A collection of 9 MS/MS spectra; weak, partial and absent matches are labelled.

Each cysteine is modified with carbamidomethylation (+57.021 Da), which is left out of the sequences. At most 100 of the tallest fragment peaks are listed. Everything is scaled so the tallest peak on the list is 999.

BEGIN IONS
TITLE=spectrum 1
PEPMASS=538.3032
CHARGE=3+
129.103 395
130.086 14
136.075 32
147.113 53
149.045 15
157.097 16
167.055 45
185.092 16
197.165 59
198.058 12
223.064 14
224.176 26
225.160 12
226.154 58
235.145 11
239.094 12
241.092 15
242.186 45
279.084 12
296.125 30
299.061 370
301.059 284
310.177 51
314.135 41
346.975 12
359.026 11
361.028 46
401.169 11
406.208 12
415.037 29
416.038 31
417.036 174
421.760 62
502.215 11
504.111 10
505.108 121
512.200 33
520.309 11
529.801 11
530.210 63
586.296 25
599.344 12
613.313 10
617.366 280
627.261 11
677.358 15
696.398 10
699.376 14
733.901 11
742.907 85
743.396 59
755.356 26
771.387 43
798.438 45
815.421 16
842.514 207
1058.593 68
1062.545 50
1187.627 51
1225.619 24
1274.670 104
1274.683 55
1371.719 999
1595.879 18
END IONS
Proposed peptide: KLPSESEPKPPLYK (99%)
Mods: none
Molecular formula: C75H121N17O22
Explained intensity: 64%
Assignments:
  129.103 y1-H2O
  130.086 y1-NH3
  136.075 imm Y
  147.113 y1
  157.097 PS-CO internal
  185.092 PS internal
  224.176 b2-H2O
  225.160 b2-NH3
  226.154 PK internal
  242.186 b2
  296.125 PSE-H2O internal
  310.177 y2
  314.135 PSE internal
  401.169 PSES internal
  421.760 y7++
  520.309 y4
  529.801 y9++
  530.210 PSESE internal
  617.366 y5
  627.261 PSESEP internal
  677.358 y12-H2O++
  733.901 b13++
  742.907 y13++
  743.396 a7
  771.387 b7
  842.514 y7
  1058.593 y9
  1187.627 y10
  1274.670 y11
  1371.719 y12

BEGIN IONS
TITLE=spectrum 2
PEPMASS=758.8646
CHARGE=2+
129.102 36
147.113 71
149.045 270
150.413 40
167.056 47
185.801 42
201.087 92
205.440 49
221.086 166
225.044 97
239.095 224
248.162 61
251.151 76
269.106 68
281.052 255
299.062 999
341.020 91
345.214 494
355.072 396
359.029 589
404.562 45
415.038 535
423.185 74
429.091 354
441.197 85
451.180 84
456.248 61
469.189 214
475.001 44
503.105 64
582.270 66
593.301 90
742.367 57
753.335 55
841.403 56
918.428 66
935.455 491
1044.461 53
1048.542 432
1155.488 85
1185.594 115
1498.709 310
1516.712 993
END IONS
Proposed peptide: EAMHLGNYQQPTK (99%)
Mods: none
Molecular formula: C65H101N19O21S
Explained intensity: 41%
Source protein: Uncharacterized protein LOC113501503 (LOC113501503, A0A7E5WCM8)
Assignments:
  129.102 y1-H2O
  147.113 y1
  201.087 b2
  248.162 y2
  345.214 y3
  451.180 b4-H2O
  456.248 y4-NH3
  469.189 b4
  582.270 b5
  593.301 y10++
  753.335 b7
  918.428 y8-NH3
  935.455 y8
  1044.461 b9
  1048.542 y9
  1155.488 b10-NH3
  1185.594 y10
  1516.712 precursor

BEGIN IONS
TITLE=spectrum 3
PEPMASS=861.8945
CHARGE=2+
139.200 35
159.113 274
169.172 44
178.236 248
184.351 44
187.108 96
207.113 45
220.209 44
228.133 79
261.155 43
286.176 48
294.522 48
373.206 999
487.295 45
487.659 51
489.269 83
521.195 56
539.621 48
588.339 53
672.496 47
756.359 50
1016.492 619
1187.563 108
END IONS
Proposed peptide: SVSFDGNPDSEVLDNK (90%)
Mods: none
Molecular formula: C72H111N19O30
Explained intensity: 40%
Source protein: WASH complex subunit 2 isoform X1 (LOC113502322, A0A7E5WHK9)
Assignments:
  159.113 a2
  187.108 b2
  261.155 y2
  489.269 y4
  588.339 y5
  1016.492 y9
  1187.563 y11

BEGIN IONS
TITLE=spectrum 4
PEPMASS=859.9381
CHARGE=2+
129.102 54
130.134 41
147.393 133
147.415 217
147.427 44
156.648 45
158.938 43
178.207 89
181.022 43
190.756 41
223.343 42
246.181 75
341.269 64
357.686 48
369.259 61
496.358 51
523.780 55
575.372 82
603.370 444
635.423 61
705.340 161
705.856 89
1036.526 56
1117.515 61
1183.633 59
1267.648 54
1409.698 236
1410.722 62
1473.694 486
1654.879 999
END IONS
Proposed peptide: RLVPHPNSYFM(ox)DVK (60%)
Assignments:
  129.102 y1-H2O
  246.181 y2
  341.269 a3
  369.259 b3
  523.780 b9-H2O++
  603.370 b5
  1409.698 b12-CH4SO
  1473.694 b12

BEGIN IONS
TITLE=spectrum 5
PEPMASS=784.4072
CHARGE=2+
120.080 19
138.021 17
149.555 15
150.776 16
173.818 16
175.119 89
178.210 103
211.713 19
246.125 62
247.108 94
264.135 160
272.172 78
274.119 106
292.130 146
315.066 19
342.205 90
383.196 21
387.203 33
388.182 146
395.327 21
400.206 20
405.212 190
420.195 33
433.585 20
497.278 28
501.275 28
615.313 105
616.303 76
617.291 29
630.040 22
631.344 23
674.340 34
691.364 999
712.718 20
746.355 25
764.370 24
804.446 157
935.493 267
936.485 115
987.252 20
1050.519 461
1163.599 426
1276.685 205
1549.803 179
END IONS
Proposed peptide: QYLLDMIPGQHPR (99%)
Mods: none
Molecular formula: C70H110N20O19S
Explained intensity: 77%
Assignments:
  175.119 y1
  264.135 a2
  272.172 y2
  274.119 b2-H2O
  292.130 b2
  342.205 LLD internal
  387.203 b3-H2O
  405.212 b3
  501.275 b4-NH3
  615.313 b5-H2O
  616.303 b5-NH3
  674.340 y6-NH3
  691.364 y6
  746.355 b6-H2O
  764.370 b6
  804.446 y7
  935.493 y8
  1050.519 y9
  1163.599 y10
  1276.685 y11

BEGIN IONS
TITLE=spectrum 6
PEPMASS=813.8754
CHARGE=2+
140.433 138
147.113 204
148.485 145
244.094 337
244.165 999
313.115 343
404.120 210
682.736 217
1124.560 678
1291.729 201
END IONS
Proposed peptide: DQCVSNQSTYSIPK (90%)
Mods: only the fixed ones
Molecular formula: C67H107N19O26S
Explained intensity: 70%
Source protein: phosphoinositide 5-phosphatase (LOC113501180, A0A7E5WBD8)
Assignments:
  147.113 y1
  244.094 b2
  244.165 y2
  404.120 b3
  1124.560 y10

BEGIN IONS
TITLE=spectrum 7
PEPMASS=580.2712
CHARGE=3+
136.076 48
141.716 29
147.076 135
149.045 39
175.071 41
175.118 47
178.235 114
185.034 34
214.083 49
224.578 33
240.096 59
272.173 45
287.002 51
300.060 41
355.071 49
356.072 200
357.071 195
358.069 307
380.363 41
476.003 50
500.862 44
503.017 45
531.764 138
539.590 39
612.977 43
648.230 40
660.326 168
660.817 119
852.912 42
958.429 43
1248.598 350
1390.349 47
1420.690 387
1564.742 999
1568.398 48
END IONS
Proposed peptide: SSGSTAWSDAELESRR (90%)
Mods: none
Molecular formula: C70H111N23O29
Explained intensity: 56%
Source protein: Pre-mRNA-processing factor 40 homolog A isoform X1 (LOC113497376, A0A7E5VX70)
Assignments:
  147.076 a2
  175.071 b2
  175.118 y1
  214.083 b3-H2O
  531.764 y9++
  660.326 y11++
  1248.598 y10
  1420.690 y12
  1564.742 y14

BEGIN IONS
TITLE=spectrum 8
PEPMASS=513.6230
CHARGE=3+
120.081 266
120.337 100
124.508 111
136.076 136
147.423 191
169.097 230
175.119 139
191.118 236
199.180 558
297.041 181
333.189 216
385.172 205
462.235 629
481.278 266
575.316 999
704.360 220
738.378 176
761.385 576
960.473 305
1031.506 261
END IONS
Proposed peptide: LIPALAGAAGELESAR (99%)
Mods: none
Molecular formula: C67H115N19O22
Explained intensity: 73%
Assignments:
  169.097 PA internal
  175.119 y1
  199.180 a2
  333.189 y3
  462.235 y4
  481.278 PALAGA internal
  575.316 y5
  704.360 y6
  761.385 y7
  960.473 y10
  1031.506 y11

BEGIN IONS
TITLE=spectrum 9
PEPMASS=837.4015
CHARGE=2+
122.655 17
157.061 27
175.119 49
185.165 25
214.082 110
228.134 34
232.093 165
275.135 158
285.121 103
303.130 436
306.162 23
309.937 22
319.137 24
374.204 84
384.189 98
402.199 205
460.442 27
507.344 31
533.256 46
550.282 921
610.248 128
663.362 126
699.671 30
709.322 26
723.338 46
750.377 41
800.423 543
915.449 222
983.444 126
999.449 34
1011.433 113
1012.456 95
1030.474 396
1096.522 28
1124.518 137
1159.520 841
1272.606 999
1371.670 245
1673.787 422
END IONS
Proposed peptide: SSGAVIEDDHIPFMR (99%)
Mods: none
Molecular formula: C72H112N20O24S
Explained intensity: 94%
Assignments:
  157.061 b2-H2O
  175.119 y1
  214.082 b3-H2O
  228.134 GAV internal
  232.093 b3
  275.135 a4
  285.121 b4-H2O
  303.130 b4
  306.162 y2
  374.204 a5
  384.189 b5-H2O
  402.199 b5
  533.256 y4-NH3
  550.282 y4
  663.362 y5
  750.377 y13++
  800.423 y6
  915.449 y7
  983.444 a10
  1011.433 b10
  1012.456 y8-H2O
  1030.474 y8
  1096.522 a11
  1124.518 b11
  1159.520 y9
  1272.606 y10
  1371.670 y11
  1673.787 precursor

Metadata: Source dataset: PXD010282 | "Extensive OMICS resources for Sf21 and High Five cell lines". Organisms in this study: Spodoptera frugiperda and Trichoplusia ni. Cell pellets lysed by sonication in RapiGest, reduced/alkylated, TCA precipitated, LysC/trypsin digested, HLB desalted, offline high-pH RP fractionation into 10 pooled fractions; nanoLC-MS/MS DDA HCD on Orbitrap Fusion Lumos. The protein sample was treated with trypsin for digestion. Where isotope peaks gave a fragment's charge, it was converted to its singly charged m/z.